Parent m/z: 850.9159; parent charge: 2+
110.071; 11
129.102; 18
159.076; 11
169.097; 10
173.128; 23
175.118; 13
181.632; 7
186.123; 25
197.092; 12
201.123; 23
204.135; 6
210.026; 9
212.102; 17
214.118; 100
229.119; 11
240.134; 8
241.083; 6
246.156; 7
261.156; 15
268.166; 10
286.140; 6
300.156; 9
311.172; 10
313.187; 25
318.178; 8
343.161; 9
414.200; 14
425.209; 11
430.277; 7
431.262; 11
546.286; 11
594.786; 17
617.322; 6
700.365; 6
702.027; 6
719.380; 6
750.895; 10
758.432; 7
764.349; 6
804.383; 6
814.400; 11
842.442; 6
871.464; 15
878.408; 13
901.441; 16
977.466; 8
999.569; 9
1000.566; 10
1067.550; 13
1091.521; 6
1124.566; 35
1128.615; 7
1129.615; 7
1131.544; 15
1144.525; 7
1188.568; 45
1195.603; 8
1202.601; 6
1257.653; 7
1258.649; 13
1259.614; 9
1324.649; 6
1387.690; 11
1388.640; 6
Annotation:
* 204.135 = y2 +GK
* 261.156 = y3 +G
* 431.262 = y5 +GL
* 617.322 = y6 +E[+57.0215]
* 764.349 = y7 +M[+15.9949]
* 878.408 = y8 +N
* 977.466 = y9 +V
* 1091.521 = y10 +N
* 1188.568 = y11 +P
* 594.786 = y11^2
* 1259.614 = y12 +A
* 1388.640 = y13 +E
* 214.118 = b2 +VN
* 313.187 = b3 +V
* 129.102 = y1-H2O
* 700.365 = y7-CH4SO
* 814.400 = y8-CH4SO
* 1124.566 = y11-CH4SO
* 1195.603 = y12-CH4SO
* 1324.649 = y13-CH4SO
* 197.092 = b2-NH3
* 425.209 = b4-NH3
* 186.123 = a2
* 300.156 = internal-VEA
* 311.172 = internal-PNV
* 343.161 = internal-NVE
* 414.200 = internal-NVEA
Candidate: VNVEAPNVNM[+15.9949]E[+57.0215]GLGGK
Est. probability: 0.70

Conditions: Organism(s): Mus musculus. Conditions of this sample: material: keratinocytes; genotype: Cre-inducible TurboID-MAP3K1 transgenic. The enzyme used for digestion was trypsin. MS instrument: Orbitrap Eclipse | fragmentation: HCD.